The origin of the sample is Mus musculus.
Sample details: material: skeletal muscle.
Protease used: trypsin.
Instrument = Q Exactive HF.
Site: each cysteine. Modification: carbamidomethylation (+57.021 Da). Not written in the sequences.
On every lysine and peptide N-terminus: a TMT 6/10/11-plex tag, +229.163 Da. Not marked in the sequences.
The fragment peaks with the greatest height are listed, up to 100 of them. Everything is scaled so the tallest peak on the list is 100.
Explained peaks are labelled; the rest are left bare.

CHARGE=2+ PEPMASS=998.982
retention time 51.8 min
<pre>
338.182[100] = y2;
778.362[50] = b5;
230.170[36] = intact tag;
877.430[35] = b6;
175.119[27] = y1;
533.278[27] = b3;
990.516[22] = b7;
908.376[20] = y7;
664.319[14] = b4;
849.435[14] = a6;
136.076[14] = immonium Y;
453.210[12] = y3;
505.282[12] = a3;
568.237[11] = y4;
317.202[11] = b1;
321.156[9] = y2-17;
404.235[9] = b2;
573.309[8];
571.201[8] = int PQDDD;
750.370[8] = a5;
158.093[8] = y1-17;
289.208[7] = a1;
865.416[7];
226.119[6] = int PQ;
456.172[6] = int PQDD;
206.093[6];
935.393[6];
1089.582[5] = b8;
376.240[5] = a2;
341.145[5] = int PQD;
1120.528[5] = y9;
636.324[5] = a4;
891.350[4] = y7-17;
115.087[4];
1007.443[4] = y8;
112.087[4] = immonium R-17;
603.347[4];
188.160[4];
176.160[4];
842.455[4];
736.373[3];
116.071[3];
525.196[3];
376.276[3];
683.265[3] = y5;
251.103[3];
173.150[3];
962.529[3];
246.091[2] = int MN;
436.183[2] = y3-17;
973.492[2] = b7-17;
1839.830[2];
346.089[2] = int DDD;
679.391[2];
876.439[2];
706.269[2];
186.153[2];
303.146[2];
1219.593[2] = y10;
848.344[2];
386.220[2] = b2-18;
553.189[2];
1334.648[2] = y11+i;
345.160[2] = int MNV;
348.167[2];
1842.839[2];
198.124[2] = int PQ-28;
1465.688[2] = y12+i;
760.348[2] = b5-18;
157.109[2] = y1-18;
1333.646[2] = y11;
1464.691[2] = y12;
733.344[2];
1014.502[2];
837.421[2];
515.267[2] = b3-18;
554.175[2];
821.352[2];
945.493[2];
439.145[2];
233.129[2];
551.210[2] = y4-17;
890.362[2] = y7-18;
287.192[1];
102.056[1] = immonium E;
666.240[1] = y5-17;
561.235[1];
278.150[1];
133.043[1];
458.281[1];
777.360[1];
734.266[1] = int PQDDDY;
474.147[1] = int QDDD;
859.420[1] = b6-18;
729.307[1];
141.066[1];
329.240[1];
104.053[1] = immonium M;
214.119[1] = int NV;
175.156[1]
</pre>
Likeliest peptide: SSEMNVLVPQDDDYR (confident, 99%)
PTMs: only the fixed ones
Calculated monoisotopic mass: 1995.9411 Da
Intensity explained: 83%
Cleavages seen: 13 of 14
Protein: Adenylyl cyclase-associated protein 2 (Cap2, Q9CYT6)
Position in protein: 436-450
Neutral mass: 1995.949 Da
Residues whose order the peaks leave open: P9-Q10